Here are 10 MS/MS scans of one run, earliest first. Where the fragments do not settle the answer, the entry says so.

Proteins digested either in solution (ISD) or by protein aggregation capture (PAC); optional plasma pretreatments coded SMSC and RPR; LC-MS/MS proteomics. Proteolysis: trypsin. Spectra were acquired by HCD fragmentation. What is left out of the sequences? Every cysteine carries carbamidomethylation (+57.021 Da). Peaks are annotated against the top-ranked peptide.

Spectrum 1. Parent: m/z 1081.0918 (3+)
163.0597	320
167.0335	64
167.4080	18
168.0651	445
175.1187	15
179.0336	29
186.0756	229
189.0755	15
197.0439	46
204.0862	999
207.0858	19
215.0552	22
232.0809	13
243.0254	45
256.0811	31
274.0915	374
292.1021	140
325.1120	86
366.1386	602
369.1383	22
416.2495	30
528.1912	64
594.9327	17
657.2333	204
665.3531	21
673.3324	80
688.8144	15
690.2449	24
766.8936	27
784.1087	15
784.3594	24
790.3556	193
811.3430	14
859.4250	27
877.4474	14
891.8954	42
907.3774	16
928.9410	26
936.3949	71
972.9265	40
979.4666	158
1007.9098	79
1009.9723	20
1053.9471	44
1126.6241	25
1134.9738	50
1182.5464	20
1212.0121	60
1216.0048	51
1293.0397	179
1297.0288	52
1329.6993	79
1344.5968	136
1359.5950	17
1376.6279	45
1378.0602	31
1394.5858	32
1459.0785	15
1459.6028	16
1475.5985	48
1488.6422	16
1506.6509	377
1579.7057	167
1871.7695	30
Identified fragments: no assignments
Sequence: unidentified
Measured neutral mass: 3240.254 Da

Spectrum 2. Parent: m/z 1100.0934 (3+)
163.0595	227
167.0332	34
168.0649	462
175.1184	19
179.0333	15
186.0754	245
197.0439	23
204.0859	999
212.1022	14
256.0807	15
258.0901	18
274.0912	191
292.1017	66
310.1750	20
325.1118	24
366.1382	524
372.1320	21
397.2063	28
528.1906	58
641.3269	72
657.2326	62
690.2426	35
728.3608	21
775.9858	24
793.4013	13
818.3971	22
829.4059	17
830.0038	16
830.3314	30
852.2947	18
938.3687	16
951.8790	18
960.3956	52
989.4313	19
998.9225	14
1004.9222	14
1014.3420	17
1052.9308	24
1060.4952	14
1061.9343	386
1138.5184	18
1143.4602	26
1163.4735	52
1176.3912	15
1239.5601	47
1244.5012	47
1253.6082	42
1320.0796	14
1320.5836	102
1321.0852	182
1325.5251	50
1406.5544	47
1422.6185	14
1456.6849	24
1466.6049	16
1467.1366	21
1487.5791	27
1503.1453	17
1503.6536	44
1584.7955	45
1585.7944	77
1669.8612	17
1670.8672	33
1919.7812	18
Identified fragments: 310.1750: y2+ +YK; 397.2063: y3+ +S; 641.3269: y5+ +PF; 728.3608: y6+ +S; 829.4059: y7+ +T; 989.4313: y8+ +C; 212.1022: b2+ +NP; 372.1320: b3+ +C; 168.0649: HexNAc-2H2O oxonium; 186.0754: HexNAc-H2O oxonium; 204.0859: HexNAc oxonium; 366.1382: HexHexNAc oxonium; 528.1906: Hex2HexNAc oxonium; 775.9858: Y2+++; 830.0038: Y3+++; 960.3956: Y0++; 1061.9343: Y1++; 1163.4735: Y2++; 1244.5012: Y3++; 1325.5251: Y4++; 1406.5544: Y5++; 1919.7812: Y0+; 258.0901: int PC; 830.3314: Y3+++ isotope
Sequence: NPCTSEQNCTSPFSYK carrying about 1378 Da of N-glycan of unsettled composition
Posterior probability: 90%
Measured neutral mass: 3297.258 Da

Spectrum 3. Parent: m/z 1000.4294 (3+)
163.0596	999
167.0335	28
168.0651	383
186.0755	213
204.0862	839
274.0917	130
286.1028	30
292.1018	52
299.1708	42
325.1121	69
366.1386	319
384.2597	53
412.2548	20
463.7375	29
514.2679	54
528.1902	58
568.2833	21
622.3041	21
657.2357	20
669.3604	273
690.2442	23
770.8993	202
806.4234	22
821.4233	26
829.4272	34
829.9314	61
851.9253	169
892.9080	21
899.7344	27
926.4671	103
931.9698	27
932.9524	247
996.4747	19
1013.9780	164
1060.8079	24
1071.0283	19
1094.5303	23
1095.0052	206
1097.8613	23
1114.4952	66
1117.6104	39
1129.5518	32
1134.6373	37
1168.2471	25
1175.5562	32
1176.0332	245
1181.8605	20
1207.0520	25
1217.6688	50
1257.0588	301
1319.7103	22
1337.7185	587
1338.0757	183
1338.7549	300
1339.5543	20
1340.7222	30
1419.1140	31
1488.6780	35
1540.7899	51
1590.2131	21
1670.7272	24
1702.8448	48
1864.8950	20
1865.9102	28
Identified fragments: 299.1708: b4+; 412.2548: b5+ +L; 384.2597: a5+; 168.0651: HexNAc-2H2O oxonium; 186.0755: HexNAc-H2O oxonium; 204.0862: HexNAc oxonium; 366.1386: HexHexNAc oxonium; 514.2679: Y2+++; 528.1902: Hex2HexNAc oxonium; 568.2833: Y3+++; 622.3041: Y4+++; 669.3604: Y1++; 770.8993: Y2++; 851.9253: Y3++; 932.9524: Y4++; 1013.9780: Y5++; 1134.6373: Y0+; 1337.7185: Y1+; 1540.7899: Y2+; 1702.8448: Y3+; 1864.8950: Y4+; 1865.9102: Y4+ isotope
Sequence: GIAGLPSLHNR with an N-glycan of about 1865 Da, composition not settled
Posterior probability: 90%
Measured neutral mass: 2998.266 Da

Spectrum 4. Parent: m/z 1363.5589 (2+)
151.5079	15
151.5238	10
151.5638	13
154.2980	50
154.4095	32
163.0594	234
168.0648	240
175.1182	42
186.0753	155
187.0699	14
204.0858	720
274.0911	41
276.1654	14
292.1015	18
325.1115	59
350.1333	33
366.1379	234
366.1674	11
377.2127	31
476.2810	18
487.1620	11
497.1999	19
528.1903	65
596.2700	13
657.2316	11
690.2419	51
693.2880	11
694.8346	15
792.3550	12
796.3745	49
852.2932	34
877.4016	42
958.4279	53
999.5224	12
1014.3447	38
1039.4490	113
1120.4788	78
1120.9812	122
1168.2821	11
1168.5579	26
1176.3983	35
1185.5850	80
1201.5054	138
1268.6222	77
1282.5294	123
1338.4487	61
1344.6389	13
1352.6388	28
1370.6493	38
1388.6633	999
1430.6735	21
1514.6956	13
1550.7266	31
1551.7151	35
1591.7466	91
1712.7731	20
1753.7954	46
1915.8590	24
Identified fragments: 175.1182: y1+ +R; 276.1654: y2+ +T; 377.2127: y3+ +T; 476.2810: y4+ +V; 999.5224: y8+; 187.0699: b2+ +GE; 350.1333: b3+ +Y; 497.1999: b4+ +F; 596.2700: b5+ +V; 693.2880: b6-NH3+; 792.3550: b7-NH3+; 168.0648: HexNAc-2H2O oxonium; 186.0753: HexNAc-H2O oxonium; 204.0858: HexNAc oxonium; 366.1379: HexHexNAc oxonium; 528.1903: Hex2HexNAc oxonium; 694.8346: Y1++; 796.3745: Y2++; 877.4016: Y3++; 958.4279: Y4++; 1039.4490: Y5++; 1185.5850: Y0+; 1388.6633: Y1+; 1591.7466: Y2+; 1753.7954: Y3+; 1915.8590: Y4+
Sequence: GEYFVNVTTR with an N-glycan of about 1541 Da, composition not settled
Posterior probability: 90%
Measured neutral mass: 2725.103 Da

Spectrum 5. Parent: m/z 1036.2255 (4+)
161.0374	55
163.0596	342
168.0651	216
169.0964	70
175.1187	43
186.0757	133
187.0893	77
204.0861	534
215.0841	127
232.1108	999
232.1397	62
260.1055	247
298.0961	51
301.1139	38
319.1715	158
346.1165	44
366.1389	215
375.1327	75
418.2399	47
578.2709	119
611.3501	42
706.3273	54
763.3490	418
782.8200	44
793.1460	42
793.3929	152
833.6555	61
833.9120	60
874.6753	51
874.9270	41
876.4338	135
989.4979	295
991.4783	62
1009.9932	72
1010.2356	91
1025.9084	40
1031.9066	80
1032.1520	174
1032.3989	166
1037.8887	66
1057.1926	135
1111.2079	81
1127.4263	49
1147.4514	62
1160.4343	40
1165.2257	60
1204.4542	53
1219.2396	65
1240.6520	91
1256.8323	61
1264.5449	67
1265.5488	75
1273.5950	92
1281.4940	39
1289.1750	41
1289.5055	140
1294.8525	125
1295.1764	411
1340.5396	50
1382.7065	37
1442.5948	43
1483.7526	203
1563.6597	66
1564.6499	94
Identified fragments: no assignments
Sequence: no peptide assigned
Measured neutral mass: 4140.873 Da

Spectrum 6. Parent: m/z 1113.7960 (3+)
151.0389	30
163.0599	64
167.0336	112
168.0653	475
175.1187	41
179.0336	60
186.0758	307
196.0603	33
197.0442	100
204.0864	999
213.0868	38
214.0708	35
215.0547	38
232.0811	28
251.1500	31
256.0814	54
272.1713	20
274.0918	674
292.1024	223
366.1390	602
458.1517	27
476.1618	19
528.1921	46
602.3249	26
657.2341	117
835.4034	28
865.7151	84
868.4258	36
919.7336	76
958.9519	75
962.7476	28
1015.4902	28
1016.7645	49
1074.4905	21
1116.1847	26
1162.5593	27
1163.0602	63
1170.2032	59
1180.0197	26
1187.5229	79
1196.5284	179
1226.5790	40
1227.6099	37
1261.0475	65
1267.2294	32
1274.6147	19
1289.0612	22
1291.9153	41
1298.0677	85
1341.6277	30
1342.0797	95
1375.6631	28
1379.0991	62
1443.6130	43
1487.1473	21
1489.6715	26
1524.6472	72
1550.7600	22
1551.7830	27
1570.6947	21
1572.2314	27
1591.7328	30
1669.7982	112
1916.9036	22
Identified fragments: 175.1187: y1+ +R; 602.3249: y5+; 868.4258: y7+ +HE; 1015.4902: y8+ +F; 1274.6147: y11+ +TSA; 1375.6631: y12+ +T; 1591.7328: y14+ +SE; 1916.9036: y17+ +PDL; 958.9519: y17++; 1074.4905: y20++ +SGS; 476.1618: b5+; 1524.6472: b15+; 458.1517: b5-H2O+; 168.0653: HexNAc-2H2O oxonium; 186.0758: HexNAc-H2O oxonium; 204.0864: HexNAc oxonium; 274.0918: NeuAc-H2O oxonium; 292.1024: NeuAc oxonium; 366.1390: HexHexNAc oxonium; 657.2341: HexHexNAcNeuAc oxonium; 865.7151: Y1+++; 1196.5284: Y0++; 1298.0677: Y1++; 213.0868: int PD
Sequence: EDSGSPDLSETTSAFHEANLER + O-linked sugar of composition HexNAc1Hex1NeuAc2 (+947.323 Da) (site open)
Posterior probability: 90%
Measured neutral mass: 3338.366 Da

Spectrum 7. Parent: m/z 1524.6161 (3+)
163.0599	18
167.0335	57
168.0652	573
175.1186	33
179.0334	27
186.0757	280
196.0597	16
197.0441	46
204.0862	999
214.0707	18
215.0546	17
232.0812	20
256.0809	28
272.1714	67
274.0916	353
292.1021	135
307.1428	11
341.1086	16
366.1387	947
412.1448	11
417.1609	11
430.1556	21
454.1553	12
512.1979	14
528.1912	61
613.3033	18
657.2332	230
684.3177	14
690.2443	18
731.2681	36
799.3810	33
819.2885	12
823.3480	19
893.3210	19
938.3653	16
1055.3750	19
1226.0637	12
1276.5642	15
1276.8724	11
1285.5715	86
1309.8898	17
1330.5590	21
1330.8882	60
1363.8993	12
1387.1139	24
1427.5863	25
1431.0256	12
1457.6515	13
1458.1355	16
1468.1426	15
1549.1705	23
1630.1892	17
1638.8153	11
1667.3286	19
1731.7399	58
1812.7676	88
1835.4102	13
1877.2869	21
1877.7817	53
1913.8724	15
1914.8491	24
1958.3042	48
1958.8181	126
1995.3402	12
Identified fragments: 175.1186: y1+ +R; 613.3033: y5+; 799.3810: y6+ +W; 430.1556: b4+; 341.1086: b3-H2O+; 412.1448: b4-H2O+; 512.1979: b5-NH3+; 168.0652: HexNAc-2H2O oxonium; 186.0757: HexNAc-H2O oxonium; 204.0862: HexNAc oxonium; 274.0916: NeuAc-H2O oxonium; 292.1021: NeuAc oxonium; 366.1387: HexHexNAc oxonium; 528.1912: Hex2HexNAc oxonium; 657.2332: HexHexNAcNeuAc oxonium; 1285.5715: Y1++; 1387.1139: Y2++; 1468.1426: Y3++; 1549.1705: Y4++; 1630.1892: Y5++
Sequence: EDNAVQPNSSYTYVWHATER with an N-glycan of about 2205 Da, composition not settled
Posterior probability: 90%
Measured neutral mass: 4570.826 Da

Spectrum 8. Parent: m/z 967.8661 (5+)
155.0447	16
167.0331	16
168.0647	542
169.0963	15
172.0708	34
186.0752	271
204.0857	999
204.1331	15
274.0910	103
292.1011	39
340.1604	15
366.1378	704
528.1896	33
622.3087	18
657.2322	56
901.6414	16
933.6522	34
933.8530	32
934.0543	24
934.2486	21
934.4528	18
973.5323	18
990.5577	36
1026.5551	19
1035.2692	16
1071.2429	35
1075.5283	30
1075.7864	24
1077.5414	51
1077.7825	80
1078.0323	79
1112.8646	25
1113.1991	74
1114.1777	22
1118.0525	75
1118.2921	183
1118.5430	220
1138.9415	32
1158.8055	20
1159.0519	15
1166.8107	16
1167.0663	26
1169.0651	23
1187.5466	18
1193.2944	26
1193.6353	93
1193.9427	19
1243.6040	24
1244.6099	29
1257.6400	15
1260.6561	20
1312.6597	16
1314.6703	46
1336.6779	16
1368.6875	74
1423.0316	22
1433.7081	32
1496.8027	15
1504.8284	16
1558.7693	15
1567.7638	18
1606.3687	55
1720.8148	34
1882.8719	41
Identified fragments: no assignments
Sequence: no confident match
Measured neutral mass: 4834.294 Da

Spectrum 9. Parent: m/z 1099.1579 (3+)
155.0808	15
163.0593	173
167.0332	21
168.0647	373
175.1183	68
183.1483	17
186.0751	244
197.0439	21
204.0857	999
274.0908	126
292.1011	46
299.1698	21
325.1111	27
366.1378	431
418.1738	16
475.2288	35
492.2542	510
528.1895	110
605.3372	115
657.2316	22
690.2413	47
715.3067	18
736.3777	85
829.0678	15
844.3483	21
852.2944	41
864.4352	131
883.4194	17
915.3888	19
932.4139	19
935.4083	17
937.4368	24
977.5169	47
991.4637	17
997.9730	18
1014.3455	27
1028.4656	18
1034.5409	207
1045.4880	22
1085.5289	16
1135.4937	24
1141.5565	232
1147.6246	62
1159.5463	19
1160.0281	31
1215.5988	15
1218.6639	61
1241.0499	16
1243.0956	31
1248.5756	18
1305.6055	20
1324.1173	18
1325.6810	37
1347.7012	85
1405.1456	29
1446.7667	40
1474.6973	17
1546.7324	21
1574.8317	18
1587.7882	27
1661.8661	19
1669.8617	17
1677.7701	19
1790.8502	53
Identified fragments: 175.1183: y1+ +R; 492.2542: y4+ +PGY; 605.3372: y5+ +L; 736.3777: y6+ +M; 864.4352: y7+ +Q; 977.5169: y8+ +I; 1034.5409: y9+ +G; 1147.6246: y10+ +L; 1218.6639: y11+ +A; 1347.7012: y12+ +E; 1446.7667: y13+ +V; 1574.8317: y14+ +Q; 1661.8661: y15+ +S; 418.1738: b4+; 932.4139: b9+; 1045.4880: b10+ +L; 1215.5988: b12+ +GI; 1474.6973: b14+ +QM; 1587.7882: b15+ +L; 475.2288: y4-NH3+; 715.3067: b7-NH3+; 844.3483: b8-NH3+; 915.3888: b9-NH3+; 1028.4656: b10-NH3+; 168.0647: HexNAc-2H2O oxonium; 186.0751: HexNAc-H2O oxonium; 204.0857: HexNAc oxonium; 366.1378: HexHexNAc oxonium; 528.1895: Hex2HexNAc oxonium; 829.0678: Y2+++; 1141.5565: Y1++; 1243.0956: Y2++; 1324.1173: Y3++; 1405.1456: Y4++; 155.0808: int PG; 299.1698: int GIQ
Sequence: AMNTSQVEALGIQMLPGYR, glycosylated (about 1216 Da of glycan, composition uncertain)
Posterior probability: 90%
Measured neutral mass: 3294.452 Da

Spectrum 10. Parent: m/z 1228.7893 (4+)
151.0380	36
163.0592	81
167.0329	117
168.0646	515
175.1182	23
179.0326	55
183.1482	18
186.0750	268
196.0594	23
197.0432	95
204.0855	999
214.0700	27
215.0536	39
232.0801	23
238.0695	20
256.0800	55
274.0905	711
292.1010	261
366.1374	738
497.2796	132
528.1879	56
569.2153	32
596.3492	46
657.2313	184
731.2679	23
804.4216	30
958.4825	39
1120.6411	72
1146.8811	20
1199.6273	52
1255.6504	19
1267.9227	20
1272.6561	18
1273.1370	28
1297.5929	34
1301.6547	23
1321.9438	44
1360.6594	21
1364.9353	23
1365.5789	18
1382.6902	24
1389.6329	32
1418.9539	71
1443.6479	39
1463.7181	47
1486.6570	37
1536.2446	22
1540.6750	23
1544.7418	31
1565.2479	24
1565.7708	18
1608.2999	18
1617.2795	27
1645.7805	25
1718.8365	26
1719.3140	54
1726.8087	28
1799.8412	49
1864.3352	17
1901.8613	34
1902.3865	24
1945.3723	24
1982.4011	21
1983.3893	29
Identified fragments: no assignments
Sequence: unknown
Measured neutral mass: 4911.128 Da